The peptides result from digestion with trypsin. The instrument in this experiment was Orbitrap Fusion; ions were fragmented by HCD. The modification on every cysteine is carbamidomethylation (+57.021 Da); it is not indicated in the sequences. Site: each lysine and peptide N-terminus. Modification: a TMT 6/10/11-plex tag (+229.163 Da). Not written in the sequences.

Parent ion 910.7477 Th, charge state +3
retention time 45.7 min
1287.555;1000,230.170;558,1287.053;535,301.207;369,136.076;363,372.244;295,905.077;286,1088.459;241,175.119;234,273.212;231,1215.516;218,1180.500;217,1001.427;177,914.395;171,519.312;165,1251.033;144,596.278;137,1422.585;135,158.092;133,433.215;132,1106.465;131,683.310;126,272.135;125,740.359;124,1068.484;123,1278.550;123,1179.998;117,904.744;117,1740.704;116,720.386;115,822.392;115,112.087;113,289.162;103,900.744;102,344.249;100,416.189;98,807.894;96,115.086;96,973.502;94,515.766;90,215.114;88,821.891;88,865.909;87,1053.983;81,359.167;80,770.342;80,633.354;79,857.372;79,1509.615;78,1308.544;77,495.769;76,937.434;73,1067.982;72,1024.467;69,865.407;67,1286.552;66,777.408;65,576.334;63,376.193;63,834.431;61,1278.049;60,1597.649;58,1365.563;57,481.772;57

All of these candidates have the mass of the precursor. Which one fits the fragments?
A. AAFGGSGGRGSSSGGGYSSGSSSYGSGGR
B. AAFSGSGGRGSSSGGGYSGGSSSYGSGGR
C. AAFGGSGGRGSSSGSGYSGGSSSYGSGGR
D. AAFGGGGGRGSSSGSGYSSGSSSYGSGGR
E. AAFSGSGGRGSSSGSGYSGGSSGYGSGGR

It is A, AAFGGSGGRGSSSGGGYSSGSSSYGSGGR. Counting the matched b and y ions gives 35 for A, 19 for B, 29 for C, 27 for D and 15 for E.

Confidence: secure, 99%
Matched peaks: R-NH3 immonium = 112.087, Y immonium = 136.076, y1-NH3 = 158.092, y1 = 175.119, y2-NH3 = 215.114, intact tag = 230.170, y3-NH3 = 272.135, a1 = 273.212, y3 = 289.162, b1 = 301.207, a2 = 344.249, y4-NH3 = 359.167, b2 = 372.244, y4 = 376.193, y5-NH3 = 416.189, y5 = 433.215, b9^2+ = 495.769, b10-NH3^2+ = 515.766, b3 = 519.312, b4 = 576.334, y6 = 596.278, b5 = 633.354, y7 = 683.310, b6 = 720.386, b16^2+ = 740.359, y8 = 770.342, b7 = 777.408, b17^2+ = 821.891, b17^2+ 13C = 822.392, b8 = 834.431, y9 = 857.372, b18^2+ = 865.407, b18^2+ 13C = 865.909, precursor-H2O^3+ = 904.744, precursor-NH3^3+ = 905.077, y10 = 914.395, b20^2+ = 937.434, b9-NH3 = 973.502, y11 = 1001.427, b22^2+ = 1024.467, b23^2+ = 1067.982, b23^2+ 13C = 1068.484, y12 = 1088.459, y26^2+ = 1106.465, y27^2+ = 1179.998, y27^2+ 13C = 1180.500, y28^2+ = 1215.516, b28^2+ = 1278.550, y14 = 1308.544, y15 = 1365.563, y16 = 1422.585, y17 = 1509.615, y20 = 1740.704